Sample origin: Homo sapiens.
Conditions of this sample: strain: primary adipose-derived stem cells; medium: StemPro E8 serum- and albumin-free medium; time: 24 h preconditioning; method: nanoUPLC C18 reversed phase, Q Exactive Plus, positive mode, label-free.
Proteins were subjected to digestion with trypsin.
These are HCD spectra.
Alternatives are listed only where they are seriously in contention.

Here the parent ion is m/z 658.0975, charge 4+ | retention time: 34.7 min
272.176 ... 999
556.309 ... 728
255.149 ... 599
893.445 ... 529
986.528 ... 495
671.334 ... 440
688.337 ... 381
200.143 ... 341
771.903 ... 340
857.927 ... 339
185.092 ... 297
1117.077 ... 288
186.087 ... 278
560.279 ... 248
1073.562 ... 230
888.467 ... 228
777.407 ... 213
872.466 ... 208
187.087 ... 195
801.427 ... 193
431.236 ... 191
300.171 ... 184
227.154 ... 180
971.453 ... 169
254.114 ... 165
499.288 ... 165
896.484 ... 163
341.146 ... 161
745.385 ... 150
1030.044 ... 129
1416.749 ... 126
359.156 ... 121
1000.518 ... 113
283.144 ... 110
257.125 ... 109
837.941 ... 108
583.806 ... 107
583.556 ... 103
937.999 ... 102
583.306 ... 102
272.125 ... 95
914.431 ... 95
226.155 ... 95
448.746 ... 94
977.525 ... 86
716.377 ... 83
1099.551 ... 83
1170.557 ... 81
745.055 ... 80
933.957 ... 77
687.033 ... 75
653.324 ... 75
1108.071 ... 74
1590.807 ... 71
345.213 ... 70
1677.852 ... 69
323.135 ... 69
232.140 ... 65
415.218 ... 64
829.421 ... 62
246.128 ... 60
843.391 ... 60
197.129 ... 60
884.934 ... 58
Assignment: WLPSSSPVTGYRVTTTPKN[Deamidated]GPGPTK (99%)
Mods: deamidation on N19
Formula: C118H185N31O37
Theoretical neutral mass: 2628.3548 Da
Backbone bonds with an ion: 13 of 24
Interpreted peaks: 345.213 [y3] | 499.288 [y5] | 556.309 [y6] | 671.334 [y7] | 896.484 [y9] | 448.746 [y9++] | 837.941 [y16++] | 888.467 [y17++] | 937.999 [y18++] | 986.528 [y19++] | 1030.044 [y20++] | 687.033 [y20+++] | 1073.562 [y21++] | 1117.077 [y22++] | 745.055 [y22+++] | 777.407 [y23+++] | 583.306 [y23++++] | 300.171 [b2] | 653.324 [y7-H2O] | 977.525 [y19-H2O++] | 1108.071 [y22-H2O++] | 272.176 [a2] | 185.092 [internal-PS] | 197.129 [internal-PV] | 226.155 [internal-PK] | 254.114 [internal-PSS-H2O] | 272.125 [internal-PSS] | 359.156 [internal-PSSS] | 583.556 [y23++++ 13C] | 583.806 [y23++++ 13C2] | 745.385 [y22+++ 13C]